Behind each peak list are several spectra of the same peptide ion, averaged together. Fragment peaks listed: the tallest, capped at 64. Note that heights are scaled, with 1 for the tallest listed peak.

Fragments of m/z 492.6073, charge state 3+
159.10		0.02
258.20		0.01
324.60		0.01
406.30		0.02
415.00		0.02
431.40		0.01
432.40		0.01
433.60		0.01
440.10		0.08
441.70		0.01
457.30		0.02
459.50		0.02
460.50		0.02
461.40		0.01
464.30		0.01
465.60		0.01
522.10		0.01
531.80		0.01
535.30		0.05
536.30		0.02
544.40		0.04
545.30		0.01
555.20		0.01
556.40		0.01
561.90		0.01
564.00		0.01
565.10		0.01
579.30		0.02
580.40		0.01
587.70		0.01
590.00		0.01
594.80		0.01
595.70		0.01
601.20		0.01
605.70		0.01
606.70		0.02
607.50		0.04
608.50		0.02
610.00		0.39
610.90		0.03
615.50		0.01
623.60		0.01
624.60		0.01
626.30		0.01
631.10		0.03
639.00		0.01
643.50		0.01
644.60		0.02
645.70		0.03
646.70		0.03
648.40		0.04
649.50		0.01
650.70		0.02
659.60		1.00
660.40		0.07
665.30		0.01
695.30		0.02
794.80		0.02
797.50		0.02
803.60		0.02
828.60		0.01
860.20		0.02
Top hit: SAVMRIGLLEMQK
Certainty: 99%
Modified residues: none
Calculated mass: 1474.8000 Da
Matched intensity: 65%
Bonds covered: 6 of 12
Organism: Schizosaccharomyces pombe
Residues the ladder does not order: R5-L8, E10-K13
Ions assigned: [(440.10, "y11+++"), (535.30, "y4"), (536.30, "y4 M+1"), (544.40, "y9++"), (610.00, "y10++"), (648.40, "y5"), (649.50, "y5 M+1"), (659.60, "y11++"), (695.30, "y12++")]

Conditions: Sample from Schizosaccharomyces pombe. Fragmentation technique: CID. Expect fragment mass errors of up to 0.5 m/z.